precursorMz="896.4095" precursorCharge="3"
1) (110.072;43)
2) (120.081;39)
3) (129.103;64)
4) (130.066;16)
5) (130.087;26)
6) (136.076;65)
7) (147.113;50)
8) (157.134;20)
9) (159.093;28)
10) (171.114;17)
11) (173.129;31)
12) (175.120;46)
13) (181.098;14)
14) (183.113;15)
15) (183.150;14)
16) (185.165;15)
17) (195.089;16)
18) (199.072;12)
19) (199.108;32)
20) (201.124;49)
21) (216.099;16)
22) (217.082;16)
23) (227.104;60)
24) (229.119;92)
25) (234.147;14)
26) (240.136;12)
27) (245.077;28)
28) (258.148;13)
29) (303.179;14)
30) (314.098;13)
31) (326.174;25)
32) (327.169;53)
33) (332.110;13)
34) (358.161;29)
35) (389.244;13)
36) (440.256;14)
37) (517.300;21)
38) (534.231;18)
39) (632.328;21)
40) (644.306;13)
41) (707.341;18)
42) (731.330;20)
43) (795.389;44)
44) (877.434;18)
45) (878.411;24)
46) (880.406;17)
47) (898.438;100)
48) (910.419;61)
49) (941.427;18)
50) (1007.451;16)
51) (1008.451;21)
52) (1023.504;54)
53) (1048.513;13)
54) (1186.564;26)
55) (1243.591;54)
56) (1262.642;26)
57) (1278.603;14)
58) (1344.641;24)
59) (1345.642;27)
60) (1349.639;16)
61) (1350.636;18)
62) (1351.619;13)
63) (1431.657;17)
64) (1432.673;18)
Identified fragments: {"147.113": "y1", "941.427": "y9", "129.103": "y1-H2O", "130.087": "y1-NH3", "707.341": "y7-H2O", "110.072": "imm(H)", "136.076": "imm(Y)"}
Plausible peptides:
1) SDPEVLSYLHQENAYTDSVM[Oxidation]SGTK - tentative, 55%
Apparently also in the isolation window: LDESTGYIDYDQLEK/2 at m/z 894.91, with b2 229.119, b3 358.161, y4 517.300, y5 632.328, y6 795.389, y7 910.419, y8 1023.504, y9 1186.564, y10 1243.591, y12 1431.657

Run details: Protease for the digest: trypsin. The peptide ions were fragmented by HCD.